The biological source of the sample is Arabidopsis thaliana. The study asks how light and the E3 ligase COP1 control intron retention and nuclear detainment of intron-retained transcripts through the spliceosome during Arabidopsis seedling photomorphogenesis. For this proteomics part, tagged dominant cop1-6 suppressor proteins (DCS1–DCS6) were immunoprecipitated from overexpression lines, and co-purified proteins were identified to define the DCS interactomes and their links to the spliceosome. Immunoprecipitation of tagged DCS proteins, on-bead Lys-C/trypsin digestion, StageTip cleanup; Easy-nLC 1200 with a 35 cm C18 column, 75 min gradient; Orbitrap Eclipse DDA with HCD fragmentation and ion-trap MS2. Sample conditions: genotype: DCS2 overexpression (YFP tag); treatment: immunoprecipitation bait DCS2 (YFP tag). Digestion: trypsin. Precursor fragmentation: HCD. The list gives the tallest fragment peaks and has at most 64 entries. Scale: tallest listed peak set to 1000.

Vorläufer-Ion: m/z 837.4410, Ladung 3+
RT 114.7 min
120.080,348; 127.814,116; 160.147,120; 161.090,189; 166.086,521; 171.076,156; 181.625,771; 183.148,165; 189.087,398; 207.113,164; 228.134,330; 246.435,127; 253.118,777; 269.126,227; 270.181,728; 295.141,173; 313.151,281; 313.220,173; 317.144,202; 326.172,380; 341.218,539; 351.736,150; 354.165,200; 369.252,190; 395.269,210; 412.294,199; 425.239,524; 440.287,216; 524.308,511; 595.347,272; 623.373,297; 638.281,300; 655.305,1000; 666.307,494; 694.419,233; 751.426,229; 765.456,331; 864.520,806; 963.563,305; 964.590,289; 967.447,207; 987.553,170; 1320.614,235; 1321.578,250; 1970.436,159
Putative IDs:
  VGLVAPIDVVVQPGNTGLDPSQTSF: probable
Elemental formula: C112H180N28O37 | Precursor mass error: -2.1 ppm | Explained intensity: 56% | Observed mass: 2509.301 Da | Specificity: one end was not made by the enzyme
Labelled peaks:
120.080,348 imm(F); 127.814,116 unassigned; 160.147,120 unassigned; 161.090,189 unassigned; 166.086,521 y1; 171.076,156 unassigned; 181.625,771 unassigned; 183.148,165 unassigned; 189.087,398 unassigned; 207.113,164 unassigned; 228.134,330 unassigned; 246.435,127 unassigned; 253.118,777 y2; 269.126,227 int PGN; 270.181,728 b3; 295.141,173 int PSQ-H2O; 313.151,281 int PSQ; 313.220,173 unassigned; 317.144,202 int SQT; 326.172,380 int PID; 341.218,539 int GLVA; 351.736,150 unassigned; 354.165,200 y3; 369.252,190 b4; 395.269,210 unassigned; 412.294,199 a5; 425.239,524 int PIDV; 440.287,216 b5; 524.308,511 int PIDVV; 595.347,272 unassigned; 623.373,297 int PIDVVV; 638.281,300 unassigned; 655.305,1000 unassigned; 666.307,494 y6; 694.419,233 unassigned; 751.426,229 unassigned; 765.456,331 b8; 864.520,806 b9; 963.563,305 unassigned; 964.590,289 unassigned; 967.447,207 unassigned; 987.553,170 unassigned; 1320.614,235 y13; 1321.578,250 unassigned; 1970.436,159 unassigned